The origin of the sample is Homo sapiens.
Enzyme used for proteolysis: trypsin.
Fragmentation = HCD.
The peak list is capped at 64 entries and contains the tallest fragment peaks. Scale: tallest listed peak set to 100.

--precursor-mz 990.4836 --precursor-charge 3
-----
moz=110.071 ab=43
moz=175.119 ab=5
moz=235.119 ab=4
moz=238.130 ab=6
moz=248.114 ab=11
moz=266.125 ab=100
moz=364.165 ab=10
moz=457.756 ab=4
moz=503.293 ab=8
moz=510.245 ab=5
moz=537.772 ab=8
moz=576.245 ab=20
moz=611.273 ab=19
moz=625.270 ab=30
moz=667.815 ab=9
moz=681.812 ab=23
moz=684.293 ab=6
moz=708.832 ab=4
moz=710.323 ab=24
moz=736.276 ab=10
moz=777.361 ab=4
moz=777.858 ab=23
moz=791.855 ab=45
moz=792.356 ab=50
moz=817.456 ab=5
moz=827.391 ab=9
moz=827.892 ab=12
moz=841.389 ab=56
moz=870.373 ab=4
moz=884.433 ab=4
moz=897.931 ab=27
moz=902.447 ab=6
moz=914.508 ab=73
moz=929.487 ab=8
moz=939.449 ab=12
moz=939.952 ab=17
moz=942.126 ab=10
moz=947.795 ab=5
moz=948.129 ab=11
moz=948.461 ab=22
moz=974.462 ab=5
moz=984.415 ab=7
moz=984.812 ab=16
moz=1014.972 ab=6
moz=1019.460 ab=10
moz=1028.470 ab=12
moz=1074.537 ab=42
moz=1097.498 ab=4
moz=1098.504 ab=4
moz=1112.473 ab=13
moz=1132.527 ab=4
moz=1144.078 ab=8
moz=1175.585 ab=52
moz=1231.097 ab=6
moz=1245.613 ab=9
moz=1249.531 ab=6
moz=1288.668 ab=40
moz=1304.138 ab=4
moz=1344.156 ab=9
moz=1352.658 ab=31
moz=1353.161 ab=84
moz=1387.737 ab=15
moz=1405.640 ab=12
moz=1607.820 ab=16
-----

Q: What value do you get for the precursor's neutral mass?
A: Neutral mass = 3 × (m/z − 1.00728) = 2968.429 Da.

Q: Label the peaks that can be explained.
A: y1 = 175.119 | y5 = 503.293 | y8 = 817.456 | y9 = 914.508 | y9++ = 457.756 | y10 = 1074.537 | y10++ = 537.772 | y11 = 1175.585 | y12 = 1288.668 | y13 = 1387.737 | y15 = 1607.820 | y17++ = 929.487 | b6 = 684.293 | b7 = 870.373 | b8 = 984.415 | b9 = 1112.473 | b10 = 1249.531 | b10++ = 625.270 | b11++ = 681.812 | b12++ = 710.323 | b13++ = 791.855 | b14++ = 841.389 | b15++ = 897.931 | b16++ = 948.461 | b17++ = 1028.470 | b16-H2O++ = 939.449 | b17-H2O++ = 1019.460 | parent-NH3+++ = 984.812 | internal HP = 235.119 | internal QH-CO = 238.130 | internal QH = 266.125 | imm(H) = 110.071 | b13++ M+1 = 792.356 | b16-H2O++ M+1 = 939.952

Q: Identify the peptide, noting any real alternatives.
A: (carb)-AGHPFMWNQHLGYVLTC(cam)PSNLGTGLR
Confidence in the match: 99%
Other contenders: nothing close

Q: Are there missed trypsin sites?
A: Zero.